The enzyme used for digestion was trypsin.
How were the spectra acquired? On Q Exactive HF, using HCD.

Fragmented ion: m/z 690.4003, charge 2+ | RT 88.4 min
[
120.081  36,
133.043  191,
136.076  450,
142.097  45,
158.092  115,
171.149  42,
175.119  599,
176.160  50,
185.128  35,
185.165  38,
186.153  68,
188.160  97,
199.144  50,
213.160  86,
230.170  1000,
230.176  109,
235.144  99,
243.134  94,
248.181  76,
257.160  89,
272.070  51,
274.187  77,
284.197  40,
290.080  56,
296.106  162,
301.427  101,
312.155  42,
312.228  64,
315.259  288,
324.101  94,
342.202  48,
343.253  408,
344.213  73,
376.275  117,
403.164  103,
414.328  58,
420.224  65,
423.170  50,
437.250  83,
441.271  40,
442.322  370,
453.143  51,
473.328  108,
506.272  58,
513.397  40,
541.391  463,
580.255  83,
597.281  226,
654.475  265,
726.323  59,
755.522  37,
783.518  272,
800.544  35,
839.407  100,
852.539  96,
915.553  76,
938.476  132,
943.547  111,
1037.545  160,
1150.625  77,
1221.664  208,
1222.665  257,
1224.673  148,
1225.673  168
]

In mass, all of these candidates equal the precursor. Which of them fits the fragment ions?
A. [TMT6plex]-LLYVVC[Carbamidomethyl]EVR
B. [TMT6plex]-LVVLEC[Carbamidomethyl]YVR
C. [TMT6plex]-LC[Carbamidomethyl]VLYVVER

The answer is B. The counts of b and y ions that match are 4 for A, 14 for B and 3 for C.

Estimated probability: 99%
Identified fragments: 133.043 imm C(cam), 136.076 imm Y, 158.092 y1-17, 171.149 internal VV-28, 175.119 y1, 185.165 internal VL-28, 199.144 internal VV, 213.160 internal VL, 230.170 intact tag, 243.134 internal LE, 257.160 y2-17, 272.070 internal EC[Carbamidomethyl]-18, 274.187 y2, 290.080 internal EC[Carbamidomethyl], 296.106 internal C[Carbamidomethyl]Y-28, 312.228 internal VVL, 315.259 a1, 324.101 internal C[Carbamidomethyl]Y, 342.202 internal VLE, 343.253 b1, 403.164 internal LEC[Carbamidomethyl], 414.328 a2, 420.224 y3-17, 423.170 internal C[Carbamidomethyl]YV, 437.250 y3, 441.271 internal VVLE, 442.322 b2, 453.143 internal EC[Carbamidomethyl]Y, 513.397 a3, 541.391 b3, 580.255 y4-17, 597.281 y4, 654.475 b4, 726.323 y5, 755.522 a5, 783.518 b5, 839.407 y6, 915.553 a6, 938.476 y7, 943.547 b6, 1037.545 y8